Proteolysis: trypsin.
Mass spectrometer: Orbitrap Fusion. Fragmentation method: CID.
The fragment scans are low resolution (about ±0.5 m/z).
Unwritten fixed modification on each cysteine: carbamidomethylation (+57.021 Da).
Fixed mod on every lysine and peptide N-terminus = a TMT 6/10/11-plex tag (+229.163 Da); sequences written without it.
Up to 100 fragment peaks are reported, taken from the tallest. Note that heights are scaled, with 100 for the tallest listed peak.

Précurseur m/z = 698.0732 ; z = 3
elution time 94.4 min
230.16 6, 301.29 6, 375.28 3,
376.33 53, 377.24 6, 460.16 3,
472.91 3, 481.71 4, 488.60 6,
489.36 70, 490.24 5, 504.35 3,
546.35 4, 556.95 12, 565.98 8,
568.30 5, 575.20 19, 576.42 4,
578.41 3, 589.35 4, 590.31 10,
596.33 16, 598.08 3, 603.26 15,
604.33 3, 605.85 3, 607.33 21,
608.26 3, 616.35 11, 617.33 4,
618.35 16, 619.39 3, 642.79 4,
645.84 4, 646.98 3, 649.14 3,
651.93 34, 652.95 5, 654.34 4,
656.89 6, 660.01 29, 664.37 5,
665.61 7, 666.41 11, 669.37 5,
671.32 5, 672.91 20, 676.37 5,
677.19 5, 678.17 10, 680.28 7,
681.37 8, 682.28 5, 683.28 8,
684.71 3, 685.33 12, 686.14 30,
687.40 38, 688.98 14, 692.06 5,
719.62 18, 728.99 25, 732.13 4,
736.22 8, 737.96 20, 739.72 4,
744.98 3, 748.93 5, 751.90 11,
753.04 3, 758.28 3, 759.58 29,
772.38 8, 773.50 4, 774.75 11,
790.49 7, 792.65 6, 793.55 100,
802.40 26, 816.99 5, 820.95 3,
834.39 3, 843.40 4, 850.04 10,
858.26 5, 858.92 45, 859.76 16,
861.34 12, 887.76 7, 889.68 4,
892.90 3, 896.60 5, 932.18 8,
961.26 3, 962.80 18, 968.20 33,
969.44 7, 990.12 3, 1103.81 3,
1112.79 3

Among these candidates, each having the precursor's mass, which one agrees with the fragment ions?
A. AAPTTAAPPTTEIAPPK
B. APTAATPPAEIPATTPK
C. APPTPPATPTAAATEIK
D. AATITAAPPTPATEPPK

C (APPTPPATPTAAATEIK). b and y ions matched in the spectrum: 7 for A, 7 for B, 15 for C and 8 for D.

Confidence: almost certain
Labelled peaks:
ion	m/z
b1	301.29
y1	376.33
y1 M+1	377.24
y2	489.36
y2 M+1	490.24
y9-H2O++	556.95
b4	596.33
b11-H2O++ or y10-H2O++	607.33
y10++ or b11++	616.35
y3	618.35
y3 M+1	619.39
y11++ or b12++	651.93
b13++	687.40
y4	719.62
b14-H2O++	728.99
b14++	737.96
y13++	748.93
b6-H2O or y5-H2O	772.38
b15-H2O++	793.55
b15++	802.40
b16-H2O++	850.04
b16++	858.92
y6 or b7	861.34
y16++	896.60